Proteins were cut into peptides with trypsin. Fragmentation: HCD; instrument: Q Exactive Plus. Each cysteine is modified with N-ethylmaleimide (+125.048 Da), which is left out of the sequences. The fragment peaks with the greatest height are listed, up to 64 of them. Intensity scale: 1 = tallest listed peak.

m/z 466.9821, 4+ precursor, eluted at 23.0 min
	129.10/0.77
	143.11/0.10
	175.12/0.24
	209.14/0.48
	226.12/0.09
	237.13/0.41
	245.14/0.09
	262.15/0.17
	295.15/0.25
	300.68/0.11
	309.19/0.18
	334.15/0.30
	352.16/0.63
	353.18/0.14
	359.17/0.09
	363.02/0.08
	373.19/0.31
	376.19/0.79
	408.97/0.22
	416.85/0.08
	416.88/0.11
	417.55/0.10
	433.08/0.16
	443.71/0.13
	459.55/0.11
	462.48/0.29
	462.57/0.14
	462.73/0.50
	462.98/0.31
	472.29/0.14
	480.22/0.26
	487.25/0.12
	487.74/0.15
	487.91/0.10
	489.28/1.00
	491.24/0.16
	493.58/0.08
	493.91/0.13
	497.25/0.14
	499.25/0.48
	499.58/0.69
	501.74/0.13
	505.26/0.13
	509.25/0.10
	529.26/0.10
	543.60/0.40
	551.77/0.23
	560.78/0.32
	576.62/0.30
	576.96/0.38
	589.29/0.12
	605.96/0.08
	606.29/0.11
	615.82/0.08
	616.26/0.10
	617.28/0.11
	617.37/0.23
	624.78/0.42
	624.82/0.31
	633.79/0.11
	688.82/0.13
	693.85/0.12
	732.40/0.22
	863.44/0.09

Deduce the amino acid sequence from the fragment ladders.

Precursor m/z 466.9821 at 4+ works out to 1863.899 Da neutral mass.

Series: y; read from: C-terminus; start: water plus a proton (19.018):
y1 175.12: +156.10 = R
y2 262.15: +87.03 = S
y3 376.19: +114.04 = N
y4 489.28: +113.09 = L/I
y5 617.37: +128.09 = K
y6 732.40: +115.03 = D
y7 863.44: +131.04 = M
Difference between MH+ and the last y ion: 1001.47 = a gap, not read here

b ions in order from the N-terminus, measured from a proton (1.007):
b2 237.13: +236.12 = a mass that would fit H + V
b3 352.16: +115.03 = D
b4 480.22: +128.06 = Q
b5 617.28: +137.06 = H

Between the cleavages of b 617.28 and y 863.44, by the precursor mass: 385.19 = a gap, not read here

From these steps alone: <gap 236.12>DQH<gap 385.19>MDKLNSR. L stands for leucine or isoleucine, which have the same mass.

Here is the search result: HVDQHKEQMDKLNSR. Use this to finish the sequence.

HV weighs 236.127, for the gap of 236.12.
KEQ weighs 385.196, for the gap of 385.19.
The peptide's calculated mass is 1863.901 Da.

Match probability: 99%
Matched peaks: y1 +R at 175.12, y2 +S at 262.15, y3 +N at 376.19, y4 +L at 489.28, y4²⁺ at 245.14, y5 +K at 617.37, y5²⁺ at 309.19, y6 +D at 732.40, y7 +M at 863.44, y9²⁺ +EQ at 560.78, y10²⁺ +K at 624.82, y10³⁺ at 416.88, y11³⁺ +H at 462.57, y12³⁺ +Q at 505.26, y13³⁺ +D at 543.60, y14³⁺ +V at 576.62, b2 +HV at 237.13, b3 +D at 352.16, b4 +Q at 480.22, b5 +H at 617.28, b6²⁺ +K at 373.19, b8²⁺ +EQ at 501.74, b10²⁺ +MD at 624.78, b10³⁺ at 416.85, b11²⁺ +K at 688.82, b11³⁺ at 459.55, b12³⁺ +L at 497.25, y3-NH3 at 359.17, y5-NH3²⁺ at 300.68, y8-H2O²⁺ at 487.25, y8-NH3²⁺ at 487.74, y9-H2O²⁺ at 551.77, y10-H2O²⁺ at 615.82, b3-H2O at 334.15, b10-NH3²⁺ at 616.26, a2 at 209.14, a5 at 589.29, parent-H2O⁴⁺ at 462.48, parent-NH3⁴⁺ at 462.73, internal-DQHK at 509.25, parent-NH3⁴⁺ M+1 at 462.98, y14³⁺ M+1 at 576.96